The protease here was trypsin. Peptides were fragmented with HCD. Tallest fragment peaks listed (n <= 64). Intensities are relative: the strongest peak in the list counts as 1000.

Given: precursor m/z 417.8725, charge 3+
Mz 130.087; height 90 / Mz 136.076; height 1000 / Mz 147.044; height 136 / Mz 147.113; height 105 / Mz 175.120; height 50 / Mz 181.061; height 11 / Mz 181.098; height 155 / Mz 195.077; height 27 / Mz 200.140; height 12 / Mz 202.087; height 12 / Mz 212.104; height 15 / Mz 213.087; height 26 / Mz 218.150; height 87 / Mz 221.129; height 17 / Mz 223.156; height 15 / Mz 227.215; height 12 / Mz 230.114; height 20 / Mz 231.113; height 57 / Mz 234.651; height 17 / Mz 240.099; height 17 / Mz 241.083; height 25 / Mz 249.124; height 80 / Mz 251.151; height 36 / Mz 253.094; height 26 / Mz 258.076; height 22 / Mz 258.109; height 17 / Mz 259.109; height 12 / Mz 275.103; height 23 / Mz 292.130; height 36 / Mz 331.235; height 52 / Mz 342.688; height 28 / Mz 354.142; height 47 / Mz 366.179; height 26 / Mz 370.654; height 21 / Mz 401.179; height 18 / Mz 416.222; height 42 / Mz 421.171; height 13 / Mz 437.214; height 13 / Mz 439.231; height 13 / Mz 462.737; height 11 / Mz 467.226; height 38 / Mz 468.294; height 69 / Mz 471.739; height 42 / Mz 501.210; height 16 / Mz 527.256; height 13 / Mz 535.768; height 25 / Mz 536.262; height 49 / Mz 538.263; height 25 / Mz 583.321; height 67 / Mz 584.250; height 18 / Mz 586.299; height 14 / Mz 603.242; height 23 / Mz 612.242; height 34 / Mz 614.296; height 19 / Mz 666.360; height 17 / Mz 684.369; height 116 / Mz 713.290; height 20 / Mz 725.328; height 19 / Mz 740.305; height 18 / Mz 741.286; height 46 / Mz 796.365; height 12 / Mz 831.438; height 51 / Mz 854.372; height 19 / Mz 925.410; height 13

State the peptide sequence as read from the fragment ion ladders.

At charge 3+, a precursor m/z of 417.8725 gives a neutral mass of 1250.596 Da.

Take water plus a proton (19.018) as the start and read the y series from the C-terminus:
y1 147.113: +128.095 = K
y2 218.150: +71.037 = A
y3 331.235: +113.085 = L/I
y4 468.294: +137.059 = H
y5 583.321: +115.027 = D
y6 684.369: +101.048 = T
y7 831.438: +147.069 = F
What remains between the final y ion and the whole peptide (MH+)? 420.16 = a gap, left open

b ladder as read from the N-terminus, with a proton (1.007) as the base:
b2 292.130: +291.123 = a gap that fits Q + Y (order open)
b3 421.171: +129.041 = E

What the steps support is <gap 291.123>EFTDHLAK; they leave the rest open. L stands for leucine or isoleucine, which have the same mass.

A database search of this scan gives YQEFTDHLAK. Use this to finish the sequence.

291.123: YQ, 291.122 by calculation
Total: 1250.593 Da calculated, 1250.596 Da from the precursor.

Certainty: secure
Fragment assignments: y1-NH3 at 130.087, imm. Y at 136.076, y1 at 147.113, y2-H2O at 200.140, y2 at 218.150, int FT-CO at 221.129, int HL-CO at 223.156, int QE-CO at 230.114, int FT-H2O at 231.113, y4++ at 234.651, int QE-H2O at 240.099, int FT at 249.124, int HL at 251.151, int DH at 253.094, int QE at 258.109, b2-NH3 at 275.103, b2 at 292.130, y3 at 331.235, y6++ at 342.688, int TDH at 354.142, int DHL at 366.179, y7++ at 416.222, b3 at 421.171, int DHLA at 437.214, int TDHL at 467.226, y4 at 468.294, y8-H2O++ at 471.739, int FTDH at 501.210, y9-H2O++ at 535.768, y9-NH3++ at 536.262, y5 at 583.321, y6-H2O at 666.360, y6 at 684.369, y7 at 831.438